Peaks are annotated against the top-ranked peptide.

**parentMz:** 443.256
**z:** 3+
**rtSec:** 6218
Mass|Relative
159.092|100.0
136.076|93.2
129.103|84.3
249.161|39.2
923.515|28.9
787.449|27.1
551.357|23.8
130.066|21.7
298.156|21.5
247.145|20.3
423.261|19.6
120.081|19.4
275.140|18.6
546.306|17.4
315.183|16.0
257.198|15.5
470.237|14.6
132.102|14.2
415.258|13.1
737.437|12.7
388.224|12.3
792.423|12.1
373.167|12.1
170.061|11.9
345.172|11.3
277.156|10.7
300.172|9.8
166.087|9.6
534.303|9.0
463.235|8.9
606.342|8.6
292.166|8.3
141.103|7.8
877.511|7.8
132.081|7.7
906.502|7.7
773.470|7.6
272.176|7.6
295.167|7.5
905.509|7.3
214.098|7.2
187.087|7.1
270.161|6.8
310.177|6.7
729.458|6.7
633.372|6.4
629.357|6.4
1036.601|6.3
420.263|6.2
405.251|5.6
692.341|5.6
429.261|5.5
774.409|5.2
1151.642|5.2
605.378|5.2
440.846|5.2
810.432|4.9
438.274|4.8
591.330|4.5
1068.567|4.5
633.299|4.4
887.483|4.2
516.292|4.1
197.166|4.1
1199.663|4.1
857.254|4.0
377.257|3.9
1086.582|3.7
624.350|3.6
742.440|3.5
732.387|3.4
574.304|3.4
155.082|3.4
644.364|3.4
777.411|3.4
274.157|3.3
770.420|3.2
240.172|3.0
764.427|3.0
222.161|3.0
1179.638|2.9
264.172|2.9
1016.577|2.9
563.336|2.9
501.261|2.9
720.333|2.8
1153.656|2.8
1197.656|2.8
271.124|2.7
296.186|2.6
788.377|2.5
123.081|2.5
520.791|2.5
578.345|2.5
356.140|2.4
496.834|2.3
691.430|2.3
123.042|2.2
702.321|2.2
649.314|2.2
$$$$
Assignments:
* 132.102 = y(1) +L
* 295.167 = y(2) +Y
* 423.261 = y(3) +K
* 551.357 = y(4) +K
* 737.437 = y(5) +W
* 923.515 = y(6) +W
* 1036.601 = y(7) +L
* 1199.663 = y(8) +Y
* 292.166 = b(2) +KY
* 405.251 = b(3) +L
* 591.330 = b(4) +W
* 777.411 = b(5) +W
* 905.509 = b(6) +K
* 277.156 = y(2)-18
* 274.157 = b(2)-18
* 275.140 = b(2)-17
* 388.224 = b(3)-17
* 574.304 = b(4)-17
* 1016.577 = b(7)-17
* 1179.638 = b(8)-17
* 264.172 = a(2)
* 377.257 = a(3)
* 563.336 = a(4)
* 877.511 = a(6)
* 420.263 = int. KKY
* 463.235 = int. YLW
* 501.261 = int. WWK
* 606.342 = int. WKKY
* 629.357 = int. WWKK
* 649.314 = int. YLWW
* 136.076 = imm(Y)
* 159.092 = imm(W)
Candidate sequences:
- KYLWWKKYL	0.99
PTMs: none
Calculated mass: 1326.7489 Da
Matched intensity: 43%
Bonds covered: 8 of 8
Residues the ladder does not order: none

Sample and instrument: Species: Homo sapiens. Recorded for this sample: material: lung tumor tissue; clinical group: non-small cell lung carcinoma; extract: MHC class I immunoprecipitation (W6/32), eluted peptides. The peptides were analyzed without enzymatic digestion. The peptides were measured on orbitrap.